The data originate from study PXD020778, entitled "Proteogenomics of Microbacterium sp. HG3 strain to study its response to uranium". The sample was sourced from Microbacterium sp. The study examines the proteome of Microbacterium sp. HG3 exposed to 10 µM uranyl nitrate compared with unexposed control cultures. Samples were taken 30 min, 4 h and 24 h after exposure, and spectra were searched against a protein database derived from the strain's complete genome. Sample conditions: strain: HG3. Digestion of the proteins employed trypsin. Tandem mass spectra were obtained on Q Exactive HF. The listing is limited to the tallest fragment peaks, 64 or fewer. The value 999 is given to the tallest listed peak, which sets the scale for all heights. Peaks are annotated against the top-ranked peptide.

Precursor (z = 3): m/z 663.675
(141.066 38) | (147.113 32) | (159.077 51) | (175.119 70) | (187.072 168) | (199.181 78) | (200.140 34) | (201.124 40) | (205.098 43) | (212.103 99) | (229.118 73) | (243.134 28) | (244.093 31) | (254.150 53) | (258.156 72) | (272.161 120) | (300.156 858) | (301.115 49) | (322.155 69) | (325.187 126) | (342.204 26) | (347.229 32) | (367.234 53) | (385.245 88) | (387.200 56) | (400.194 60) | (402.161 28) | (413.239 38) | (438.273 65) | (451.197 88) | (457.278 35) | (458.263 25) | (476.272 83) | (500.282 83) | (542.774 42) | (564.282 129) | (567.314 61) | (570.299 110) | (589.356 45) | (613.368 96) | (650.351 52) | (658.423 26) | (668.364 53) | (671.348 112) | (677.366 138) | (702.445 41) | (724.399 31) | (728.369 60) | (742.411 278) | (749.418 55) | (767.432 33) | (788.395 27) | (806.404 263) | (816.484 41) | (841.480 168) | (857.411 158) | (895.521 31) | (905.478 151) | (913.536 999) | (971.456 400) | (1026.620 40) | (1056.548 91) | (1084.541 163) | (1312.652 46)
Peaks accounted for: y1 +R = 175.119, y2 +M[Oxidation] = 322.155, y3 +E = 451.197, y4 +L = 564.282, y5 +L = 677.366, y6 +E = 806.404, y7 +V = 905.478, b3 +RQD = 400.194, b5 +GL = 570.299, b6 +T = 671.348, b7 +G = 728.369, b8 +E = 857.411, b9 +N = 971.456, b10 +L = 1084.541, b10^2+ = 542.774, b12 +VE = 1312.652, y2-CH4SO = 258.156, y3-CH4SO = 387.200, y4-CH4SO = 500.282, y5-CH4SO = 613.368, y6-CH4SO = 742.411, y6-H2O = 788.395, y7-CH4SO = 841.480, a10 = 1056.548, int GLT-H2O = 254.150, int GLT = 272.161, int QDG = 301.115, int LVE = 342.204, int TGEN = 402.161
Best hit: RQDGLTGENLVELLEM[Oxidation]R
Estimated confidence: 99%
Modified residues: oxidation on M16; Bonds covered: 13 of 16; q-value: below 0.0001; Protein match: 30S ribosomal protein S4 (rpsD, A0ACD4BAF8); Measured neutral mass: 1988.003 Da